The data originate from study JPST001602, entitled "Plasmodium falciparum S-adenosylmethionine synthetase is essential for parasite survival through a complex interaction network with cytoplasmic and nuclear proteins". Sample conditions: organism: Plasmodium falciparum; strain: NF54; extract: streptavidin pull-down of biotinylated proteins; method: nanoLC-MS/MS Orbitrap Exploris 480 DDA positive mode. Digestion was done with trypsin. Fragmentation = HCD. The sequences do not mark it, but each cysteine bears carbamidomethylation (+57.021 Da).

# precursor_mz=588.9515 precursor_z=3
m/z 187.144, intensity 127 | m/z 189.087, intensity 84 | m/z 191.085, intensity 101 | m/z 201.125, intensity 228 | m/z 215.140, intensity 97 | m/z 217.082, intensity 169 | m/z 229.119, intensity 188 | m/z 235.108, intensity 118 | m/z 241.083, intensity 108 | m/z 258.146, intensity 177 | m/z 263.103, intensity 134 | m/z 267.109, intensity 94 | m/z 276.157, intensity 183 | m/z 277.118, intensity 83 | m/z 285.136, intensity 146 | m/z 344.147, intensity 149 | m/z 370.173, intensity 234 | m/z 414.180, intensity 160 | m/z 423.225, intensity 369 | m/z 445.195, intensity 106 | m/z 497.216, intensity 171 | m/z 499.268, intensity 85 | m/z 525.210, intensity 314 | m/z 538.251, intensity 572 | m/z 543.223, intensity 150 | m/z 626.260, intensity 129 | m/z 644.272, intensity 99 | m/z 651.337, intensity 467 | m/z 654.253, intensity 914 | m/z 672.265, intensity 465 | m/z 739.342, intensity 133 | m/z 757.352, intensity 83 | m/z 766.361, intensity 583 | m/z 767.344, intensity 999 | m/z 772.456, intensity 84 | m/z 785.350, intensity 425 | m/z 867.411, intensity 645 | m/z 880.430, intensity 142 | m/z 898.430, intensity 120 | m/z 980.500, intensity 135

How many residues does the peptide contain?
Peptide length = 14 residues.

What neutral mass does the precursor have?
1763.833 Da, obtained as 3 × (m/z − 1.00728).

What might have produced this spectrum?
EEFHEILTDIDFEK
Confidence: 99%

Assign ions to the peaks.
y2 276.16 | y3 423.23 | y4 538.25 | y5 651.34 | y6 766.36 | y7 867.41 | y8 980.50 | b4 543.22 | b5 672.27 | b6 785.35 | b7 898.43 | y2-H2O 258.15 | b2-H2O 241.08 | b4-H2O 525.21 | b5-H2O 654.25 | b6-H2O 767.34 | b7-H2O 880.43 | a5 644.27 | a6 757.35 | int(LT-CO) 187.14 | int(TD-CO) 189.09 | int(DI-CO) 201.13 | int(LT) 215.14 | int(TD) 217.08 | int(DI) 229.12 | int(DF-CO) 235.11 | int(DF) 263.10 | int(HE) 267.11 | int(EF) 277.12 | int(FH) 285.14 | int(DID) 344.15 | int(EFH) 414.18 | int(TDID) 445.20

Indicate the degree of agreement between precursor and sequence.
The m/z should be 588.9491 in theory, so the error is +4.1 ppm.